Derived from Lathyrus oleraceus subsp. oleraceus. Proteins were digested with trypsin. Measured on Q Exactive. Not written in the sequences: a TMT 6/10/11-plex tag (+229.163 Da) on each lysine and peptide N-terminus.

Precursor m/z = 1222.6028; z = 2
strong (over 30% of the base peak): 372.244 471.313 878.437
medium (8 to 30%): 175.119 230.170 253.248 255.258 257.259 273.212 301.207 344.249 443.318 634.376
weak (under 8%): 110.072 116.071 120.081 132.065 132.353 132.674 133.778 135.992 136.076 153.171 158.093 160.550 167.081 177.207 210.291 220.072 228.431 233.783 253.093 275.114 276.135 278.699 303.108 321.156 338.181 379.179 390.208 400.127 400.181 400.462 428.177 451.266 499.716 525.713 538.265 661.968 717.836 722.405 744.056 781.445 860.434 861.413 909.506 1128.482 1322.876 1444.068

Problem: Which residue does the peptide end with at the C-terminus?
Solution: R, that is, arginine.

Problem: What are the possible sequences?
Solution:
#1 AAVYFQQAVDEDPSNELYR, 99%

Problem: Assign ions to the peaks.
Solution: 120.081 -> Imm-F; 136.076 -> Imm-Y; 158.093 -> y1-NH3; 175.119 -> y1; 230.170 -> tag ion; 273.212 -> a1; 276.135 -> internal FQ; 301.207 -> b1; 321.156 -> y2-NH3; 338.181 -> y2; 344.249 -> a2; 372.244 -> b2; 428.177 -> internal PSNE; 443.318 -> a3; 451.266 -> y3; 471.313 -> b3; 538.265 -> internal VYFQ; 634.376 -> b4; 781.445 -> b5; 860.434 -> y7-H2O; 861.413 -> y7-NH3; 878.437 -> y7; 909.506 -> b6

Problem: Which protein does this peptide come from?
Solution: Guanine nucleotide-binding protein alpha subunit (KIW84_042485, A0A9D4XCN1, Pisum sativum), residues 200 to 218; the same sequence is also encoded elsewhere (other genes: 1).

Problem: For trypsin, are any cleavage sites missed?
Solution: Count: 0.

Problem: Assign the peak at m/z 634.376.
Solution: That peak, m/z 634.376, is b4: the first 4 residues (AAVY), charge 1+.

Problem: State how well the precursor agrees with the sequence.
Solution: Theory gives m/z 1222.6002; the error is then +2.1 ppm.